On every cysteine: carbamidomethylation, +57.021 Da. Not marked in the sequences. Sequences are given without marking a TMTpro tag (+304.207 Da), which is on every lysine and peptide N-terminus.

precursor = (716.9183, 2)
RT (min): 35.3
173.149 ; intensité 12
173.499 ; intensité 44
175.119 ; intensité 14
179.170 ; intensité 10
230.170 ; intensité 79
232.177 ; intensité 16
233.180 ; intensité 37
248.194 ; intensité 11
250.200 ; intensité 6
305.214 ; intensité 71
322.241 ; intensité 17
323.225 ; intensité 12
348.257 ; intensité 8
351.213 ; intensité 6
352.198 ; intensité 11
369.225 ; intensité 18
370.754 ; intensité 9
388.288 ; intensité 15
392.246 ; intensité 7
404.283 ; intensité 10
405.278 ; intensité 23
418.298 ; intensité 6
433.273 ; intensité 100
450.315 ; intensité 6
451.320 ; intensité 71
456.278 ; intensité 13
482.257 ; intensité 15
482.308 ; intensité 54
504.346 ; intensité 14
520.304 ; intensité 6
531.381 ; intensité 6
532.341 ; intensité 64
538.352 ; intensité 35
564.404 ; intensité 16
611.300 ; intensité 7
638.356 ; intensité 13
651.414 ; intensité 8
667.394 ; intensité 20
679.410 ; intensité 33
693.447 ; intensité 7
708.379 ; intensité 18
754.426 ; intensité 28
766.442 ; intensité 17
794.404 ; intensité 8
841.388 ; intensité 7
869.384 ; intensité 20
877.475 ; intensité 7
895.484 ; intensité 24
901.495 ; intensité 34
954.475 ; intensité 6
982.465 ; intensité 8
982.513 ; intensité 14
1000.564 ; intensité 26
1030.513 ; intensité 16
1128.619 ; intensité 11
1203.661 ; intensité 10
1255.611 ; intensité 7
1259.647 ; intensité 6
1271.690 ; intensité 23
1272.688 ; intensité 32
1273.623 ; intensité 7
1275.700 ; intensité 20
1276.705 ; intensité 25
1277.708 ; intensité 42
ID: QVFSESK 99%
Modifications: only the fixed ones; Precursor mass error: +0.1 ppm; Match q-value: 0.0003; From protein: X-ray repair cross complementing 5 (Xrcc5, A0ABK0LB79); Neutral mass: 1431.822 Da; Order not shown by the fragments: none
Peaks accounted for: y1 451.320, y2 538.352, y3 667.394, y4 754.426, y5 901.495, y6 1000.564, b1 433.273, b2 532.341, b3 679.410, b4 766.442, b5 895.484, b6 982.513, b5-H2O 877.475, a1 405.278, a2 504.346, a3 651.414, intact tag 305.214

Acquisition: Species: Rattus norvegicus. Experimental condition: material: whole brain. Enzyme: trypsin. For these measurements the instrument was Orbitrap Fusion and fragmentation was done by HCD.